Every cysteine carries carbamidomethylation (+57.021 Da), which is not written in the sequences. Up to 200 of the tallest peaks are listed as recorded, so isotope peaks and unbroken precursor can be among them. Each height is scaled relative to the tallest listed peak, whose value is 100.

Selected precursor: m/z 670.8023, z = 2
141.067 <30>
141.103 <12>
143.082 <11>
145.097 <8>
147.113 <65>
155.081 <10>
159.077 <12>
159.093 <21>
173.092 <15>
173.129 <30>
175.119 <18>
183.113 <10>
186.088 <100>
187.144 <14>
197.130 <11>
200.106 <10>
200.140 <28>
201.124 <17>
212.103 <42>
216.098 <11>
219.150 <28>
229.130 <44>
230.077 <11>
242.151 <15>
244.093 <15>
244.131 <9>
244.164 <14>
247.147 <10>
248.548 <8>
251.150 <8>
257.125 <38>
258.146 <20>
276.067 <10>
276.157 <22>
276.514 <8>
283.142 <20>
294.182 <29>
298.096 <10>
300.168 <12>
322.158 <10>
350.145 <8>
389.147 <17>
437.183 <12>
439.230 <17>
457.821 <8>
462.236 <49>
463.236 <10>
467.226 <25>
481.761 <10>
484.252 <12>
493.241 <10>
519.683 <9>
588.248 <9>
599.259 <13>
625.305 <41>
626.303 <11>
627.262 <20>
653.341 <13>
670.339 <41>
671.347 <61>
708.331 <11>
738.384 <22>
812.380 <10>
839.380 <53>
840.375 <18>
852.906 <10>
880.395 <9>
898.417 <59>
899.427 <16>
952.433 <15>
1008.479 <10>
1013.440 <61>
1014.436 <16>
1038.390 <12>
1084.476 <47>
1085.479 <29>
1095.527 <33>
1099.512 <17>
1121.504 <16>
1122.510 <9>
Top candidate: AGGAADCLYWEK, 99%
Modifications: only the fixed ones; Chemical formula: C59H85N15O19S; Calculated monoisotopic mass: 1339.5867 Da; Cleavages seen: 9 of 11; Neutral mass: 1339.590 Da
Ion assignments:
- b3, 186.088
- y1, 147.113
- y7, 1013.440
- y6, 898.417
- y3, 462.236
- y8, 1084.476
- a4, 229.130
- y4, 625.305
- b4, 257.125
- y8 M+1, 1085.479
- y5, 738.384
- y2, 276.157
- imm(W), 159.093
- y2-H2O, 258.146
- internal DCL, 389.147
- y7 M+1, 1014.436
- y6 M+1, 899.427
- internal CLY, 437.183
- y4 M+1, 626.303
- internal LYW, 463.236

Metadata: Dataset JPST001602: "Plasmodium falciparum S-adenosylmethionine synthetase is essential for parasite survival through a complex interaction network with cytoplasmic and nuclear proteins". Sample conditions: organism: Plasmodium falciparum; strain: NF54; extract: streptavidin pull-down of biotinylated proteins; method: nanoLC-MS/MS Orbitrap Exploris 480 DDA positive mode. Protease used: trypsin. Ion dissociation was performed by HCD.